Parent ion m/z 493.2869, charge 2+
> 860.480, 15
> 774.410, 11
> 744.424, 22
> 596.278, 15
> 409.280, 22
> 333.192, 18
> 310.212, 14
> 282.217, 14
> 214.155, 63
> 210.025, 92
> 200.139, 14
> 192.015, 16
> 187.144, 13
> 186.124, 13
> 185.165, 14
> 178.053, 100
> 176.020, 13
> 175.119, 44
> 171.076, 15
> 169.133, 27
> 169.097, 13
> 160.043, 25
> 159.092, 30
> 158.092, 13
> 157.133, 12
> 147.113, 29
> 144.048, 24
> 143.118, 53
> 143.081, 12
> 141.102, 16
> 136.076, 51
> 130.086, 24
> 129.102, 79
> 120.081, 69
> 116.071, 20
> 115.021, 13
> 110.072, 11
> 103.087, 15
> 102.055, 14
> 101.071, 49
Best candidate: (cam)-AIEQINLK
Conf.: 0.40
Competing matches: something else, 0.60
Observed mass: 984.559 Da
Peak labels: 147.113 y1 | 744.424 y6 | 129.102 y1-H2O | 130.086 y1-NH3 | 101.071 a1 | 214.155 a2 | 102.055 imm E

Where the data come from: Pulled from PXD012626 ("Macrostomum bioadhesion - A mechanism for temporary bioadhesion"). The biological source of the sample is Macrostomum lignano. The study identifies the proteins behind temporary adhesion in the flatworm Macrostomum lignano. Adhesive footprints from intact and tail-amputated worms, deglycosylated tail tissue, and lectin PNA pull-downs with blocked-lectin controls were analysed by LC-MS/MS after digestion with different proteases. Proteins were cut into peptides with trypsin. Peptides were fragmented with HCD and the spectra were recorded on Q Exactive.